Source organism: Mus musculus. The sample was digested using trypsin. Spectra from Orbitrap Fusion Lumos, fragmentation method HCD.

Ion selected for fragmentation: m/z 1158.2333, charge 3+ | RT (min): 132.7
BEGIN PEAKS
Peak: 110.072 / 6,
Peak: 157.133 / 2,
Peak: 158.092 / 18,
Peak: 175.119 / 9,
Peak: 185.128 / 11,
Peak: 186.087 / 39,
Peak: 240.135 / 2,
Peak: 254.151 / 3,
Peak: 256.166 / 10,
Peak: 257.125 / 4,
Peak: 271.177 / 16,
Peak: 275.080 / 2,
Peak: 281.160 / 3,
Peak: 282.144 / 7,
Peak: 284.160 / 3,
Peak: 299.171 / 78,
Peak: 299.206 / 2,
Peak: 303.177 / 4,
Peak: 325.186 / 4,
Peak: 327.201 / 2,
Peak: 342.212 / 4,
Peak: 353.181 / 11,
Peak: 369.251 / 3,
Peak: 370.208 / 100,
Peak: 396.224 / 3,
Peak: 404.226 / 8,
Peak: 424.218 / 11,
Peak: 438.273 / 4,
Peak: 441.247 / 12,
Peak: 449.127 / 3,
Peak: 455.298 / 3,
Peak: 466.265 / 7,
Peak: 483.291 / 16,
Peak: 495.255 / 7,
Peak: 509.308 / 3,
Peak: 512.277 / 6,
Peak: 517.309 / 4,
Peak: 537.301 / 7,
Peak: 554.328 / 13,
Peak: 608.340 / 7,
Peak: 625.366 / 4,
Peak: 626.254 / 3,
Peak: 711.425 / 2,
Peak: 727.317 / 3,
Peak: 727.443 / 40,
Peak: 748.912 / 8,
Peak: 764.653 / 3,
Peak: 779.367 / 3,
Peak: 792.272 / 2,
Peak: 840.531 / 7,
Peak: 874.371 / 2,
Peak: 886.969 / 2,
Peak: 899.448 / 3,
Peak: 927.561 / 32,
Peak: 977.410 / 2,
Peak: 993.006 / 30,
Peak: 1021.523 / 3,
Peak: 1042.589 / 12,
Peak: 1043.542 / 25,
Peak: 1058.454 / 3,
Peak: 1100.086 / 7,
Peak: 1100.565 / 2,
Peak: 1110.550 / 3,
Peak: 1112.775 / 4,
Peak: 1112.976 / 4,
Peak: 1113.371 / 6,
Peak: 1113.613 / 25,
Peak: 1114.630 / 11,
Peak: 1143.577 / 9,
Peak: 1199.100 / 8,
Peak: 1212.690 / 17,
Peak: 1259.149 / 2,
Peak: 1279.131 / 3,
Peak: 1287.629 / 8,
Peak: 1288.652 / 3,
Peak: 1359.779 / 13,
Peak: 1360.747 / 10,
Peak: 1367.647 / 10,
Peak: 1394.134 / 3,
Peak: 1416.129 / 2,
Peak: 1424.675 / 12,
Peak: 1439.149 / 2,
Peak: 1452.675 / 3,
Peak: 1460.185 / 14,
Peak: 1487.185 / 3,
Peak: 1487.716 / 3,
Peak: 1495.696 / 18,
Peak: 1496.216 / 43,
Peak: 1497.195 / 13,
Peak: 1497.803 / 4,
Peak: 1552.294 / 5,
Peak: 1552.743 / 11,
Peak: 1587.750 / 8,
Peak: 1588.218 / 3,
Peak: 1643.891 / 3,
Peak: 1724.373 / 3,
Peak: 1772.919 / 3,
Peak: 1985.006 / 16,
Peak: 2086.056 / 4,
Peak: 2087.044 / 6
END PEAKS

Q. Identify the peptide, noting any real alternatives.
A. NALAIAANC(+57.02)C(+57.02)QSITPDEFHFVADSLPLLTQR (0.99)

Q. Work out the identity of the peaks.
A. [(110.07, "imm H"), (157.13, "internal AL-CO"), (158.09, "a2"), (175.12, "y1"), (185.13, "internal AL"), (186.09, "b2"), (256.17, "internal ALA"), (257.13, "internal AAN"), (271.18, "a3"), (275.08, "internal NC(+57.02)"), (281.16, "b3-H2O"), (282.14, "b3-NH3"), (299.17, "b3"), (303.18, "y2"), (327.20, "internal AIAA"), (342.21, "a4"), (353.18, "b4-NH3"), (369.25, "internal ALAI"), (370.21, "b4"), (404.23, "y3"), (449.13, "internal C(+57.02)C(+57.02)Q"), (455.30, "a5"), (466.27, "b5-NH3"), (483.29, "b5"), (517.31, "y4"), (537.30, "b6-NH3"), (554.33, "b6"), (608.34, "b7-NH3"), (625.37, "b7"), (626.25, "internal PDEFH"), (727.44, "y6"), (748.91, "y13++"), (840.53, "y7"), (886.97, "y15++"), (899.45, "b9"), (927.56, "y8"), (993.01, "y17++"), (1042.59, "y9"), (1043.54, "y18++"), (1100.09, "y19++"), (1113.61, "y10"), (1143.58, "y20++"), (1199.10, "y21-NH3++"), (1212.69, "y11"), (1279.13, "y22-NH3++"), (1287.63, "y22++"), (1359.78, "y12"), (1367.65, "y23++"), (1424.68, "y24++"), (1460.19, "y25++"), (1487.19, "y26-NH3++"), (1495.70, "y26++"), (1587.75, "y28++"), (1643.89, "y14"), (1772.92, "y15"), (1985.01, "y17"), (2086.06, "y18"), (2087.04, "y18 13C")]